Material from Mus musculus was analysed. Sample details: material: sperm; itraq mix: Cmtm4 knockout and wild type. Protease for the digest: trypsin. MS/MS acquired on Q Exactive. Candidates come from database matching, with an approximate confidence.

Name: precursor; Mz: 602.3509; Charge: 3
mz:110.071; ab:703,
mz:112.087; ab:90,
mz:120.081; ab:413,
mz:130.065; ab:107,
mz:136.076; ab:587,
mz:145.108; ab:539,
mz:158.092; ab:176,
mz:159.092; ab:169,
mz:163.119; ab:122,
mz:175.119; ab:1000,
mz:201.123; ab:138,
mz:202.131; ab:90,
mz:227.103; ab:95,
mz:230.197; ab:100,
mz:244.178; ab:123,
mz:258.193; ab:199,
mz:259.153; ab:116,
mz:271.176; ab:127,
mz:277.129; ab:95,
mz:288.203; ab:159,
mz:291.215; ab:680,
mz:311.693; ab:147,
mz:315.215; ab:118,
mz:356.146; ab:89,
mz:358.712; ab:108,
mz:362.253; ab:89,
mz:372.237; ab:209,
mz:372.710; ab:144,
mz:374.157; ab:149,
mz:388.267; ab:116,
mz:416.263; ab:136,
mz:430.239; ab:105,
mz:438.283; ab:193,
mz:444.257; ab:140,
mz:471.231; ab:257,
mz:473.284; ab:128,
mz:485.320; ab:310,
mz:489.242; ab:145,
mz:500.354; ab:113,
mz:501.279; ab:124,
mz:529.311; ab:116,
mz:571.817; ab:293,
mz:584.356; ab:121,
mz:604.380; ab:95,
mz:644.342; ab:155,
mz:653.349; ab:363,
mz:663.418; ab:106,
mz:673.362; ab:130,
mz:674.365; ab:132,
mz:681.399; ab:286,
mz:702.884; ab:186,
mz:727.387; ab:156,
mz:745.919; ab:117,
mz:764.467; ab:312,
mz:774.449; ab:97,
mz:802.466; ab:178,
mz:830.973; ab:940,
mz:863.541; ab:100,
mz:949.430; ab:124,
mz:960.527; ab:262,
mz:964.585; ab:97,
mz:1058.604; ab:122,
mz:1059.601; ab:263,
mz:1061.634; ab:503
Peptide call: (itraq4)-GLEGSRPTVTYVLLR, probability 99%
Modifications: an iTRAQ 4-plex tag on the N-terminus
Monoisotopic mass: 1804.0329 Da
Matched intensity: 48%
Bonds covered: 13 of 14
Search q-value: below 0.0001
Stretches of unproven order: S5-R6
Peak annotations: [(175.119, "y1"), (288.203, "y2"), (500.354, "y4"), (663.418, "y5"), (764.467, "y6"), (863.541, "y7"), (964.585, "y8"), (1061.634, "y9"), (681.399, "y12^2+"), (745.919, "y13^2+"), (802.466, "y14^2+"), (202.131, "b1"), (315.215, "b2"), (444.257, "b3"), (501.279, "b4"), (372.710, "b6^2+"), (571.817, "b10^2+"), (653.349, "b11^2+"), (702.884, "b12^2+"), (158.092, "y1-17"), (271.176, "y2-17"), (727.387, "b6-17"), (644.342, "b11-18^2+"), (416.263, "a3"), (473.284, "a4"), (201.123, "internal TV"), (112.087, "imm. R-17"), (136.076, "imm. Y"), (145.108, "tag ion")]